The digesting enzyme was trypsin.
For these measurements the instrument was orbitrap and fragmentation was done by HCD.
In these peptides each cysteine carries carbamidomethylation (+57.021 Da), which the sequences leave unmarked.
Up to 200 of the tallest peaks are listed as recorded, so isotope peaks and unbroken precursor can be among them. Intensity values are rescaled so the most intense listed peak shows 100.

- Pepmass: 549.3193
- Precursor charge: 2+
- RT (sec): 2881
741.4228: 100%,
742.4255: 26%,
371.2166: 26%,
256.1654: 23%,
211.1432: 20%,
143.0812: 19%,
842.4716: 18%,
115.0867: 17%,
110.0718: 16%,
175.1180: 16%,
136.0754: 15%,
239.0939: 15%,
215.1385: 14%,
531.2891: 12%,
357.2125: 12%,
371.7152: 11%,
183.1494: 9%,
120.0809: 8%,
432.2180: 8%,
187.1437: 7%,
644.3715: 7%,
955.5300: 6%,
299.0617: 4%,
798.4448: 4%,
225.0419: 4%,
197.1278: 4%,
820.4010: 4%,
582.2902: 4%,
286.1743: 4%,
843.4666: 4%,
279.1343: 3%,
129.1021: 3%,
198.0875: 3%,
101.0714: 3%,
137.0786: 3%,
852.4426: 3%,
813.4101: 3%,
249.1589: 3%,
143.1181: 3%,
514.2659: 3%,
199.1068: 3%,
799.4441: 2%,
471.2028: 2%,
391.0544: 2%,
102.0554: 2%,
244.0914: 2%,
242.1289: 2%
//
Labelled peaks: 101.0714 imm Q, 102.0554 imm E, 115.0867 a2, 143.0812 b2, 175.1180 y1, 183.1494 internal PL-CO, 187.1437 internal LT-CO, 197.1278 internal LT-H2O, 199.1068 internal TP, 211.1432 internal PL, 215.1385 internal LT, 256.1654 b3, 286.1743 internal ALT, 357.2125 b4, 371.2166 y6^2, 371.7152 y6^2 13C, 432.2180 y3, 514.2659 y4-NH3, 531.2891 y4, 644.3715 y5, 741.4228 y6, 742.4255 y6 13C, 842.4716 y7
Match: AALTPLVQER, 99%
Calculated monoisotopic mass: 1096.6241 Da; Mass error: -0.0 ppm; Matched intensity: 75%; Precursor neutral mass: 1096.624 Da